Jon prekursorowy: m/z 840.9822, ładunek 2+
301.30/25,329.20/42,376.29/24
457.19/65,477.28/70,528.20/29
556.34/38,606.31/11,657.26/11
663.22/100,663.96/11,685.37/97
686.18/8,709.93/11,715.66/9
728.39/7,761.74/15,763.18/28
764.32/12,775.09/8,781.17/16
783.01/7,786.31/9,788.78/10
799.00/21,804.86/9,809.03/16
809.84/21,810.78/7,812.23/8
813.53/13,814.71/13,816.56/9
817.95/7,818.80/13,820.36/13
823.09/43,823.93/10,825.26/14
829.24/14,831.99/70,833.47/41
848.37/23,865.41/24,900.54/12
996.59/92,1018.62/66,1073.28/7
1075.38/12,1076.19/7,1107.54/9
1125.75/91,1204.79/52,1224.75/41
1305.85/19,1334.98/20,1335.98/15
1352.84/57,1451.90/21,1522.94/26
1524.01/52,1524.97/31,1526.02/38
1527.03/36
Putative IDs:
1) (tmt)-VQVEYK(ac)GETK(tmt) (confidence 99%)
Modified residues: a TMT 6/10/11-plex tag on the N-terminus, acetylation on K6 and a TMT 6/10/11-plex tag on K10; Formula: C70[13C]8H127N15[15N]2O23; Monoisotopic mass: 1679.9500 Da; Precursor mass error: -0.1 ppm; Share of listed intensity explained: 56%; Bonds covered: 9 of 9; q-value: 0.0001; Precursor neutral mass: 1679.950 Da; Order not fixed by the main ion series: none
Peak labels:
* 301.30 = a1
* 329.20 = b1
* 376.29 = y1
* 457.19 = b2
* 477.28 = y2
* 556.34 = b3
* 606.31 = y3
* 663.22 = y4
* 685.37 = b4
* 686.18 = b4 13C
* 816.56 = y5-NH3
* 831.99 = precursor-H2O^2+
* 833.47 = y5
* 848.37 = b5
* 996.59 = y6
* 1018.62 = b6
* 1107.54 = y7-H2O
* 1125.75 = y7
* 1224.75 = y8
* 1352.84 = y9

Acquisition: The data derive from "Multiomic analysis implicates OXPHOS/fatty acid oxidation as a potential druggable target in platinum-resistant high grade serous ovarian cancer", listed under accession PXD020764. The sample material stems from Homo sapiens. Conditions of this sample: material: cells; health: high grade serous ovarian cancer; extract: acetyl-lysine peptide enrichment (acetylome); multiplexed conditions: cell line pairs (platinum-sensitive and resistant), carboplatin 8 h, 24 h or vehicle, plus bridge channel. Enzymatic digestion was performed using trypsin. The instrument was Orbitrap Fusion, and the fragmentation method was CID. MS2 resolution: low (0.5 m/z tolerance).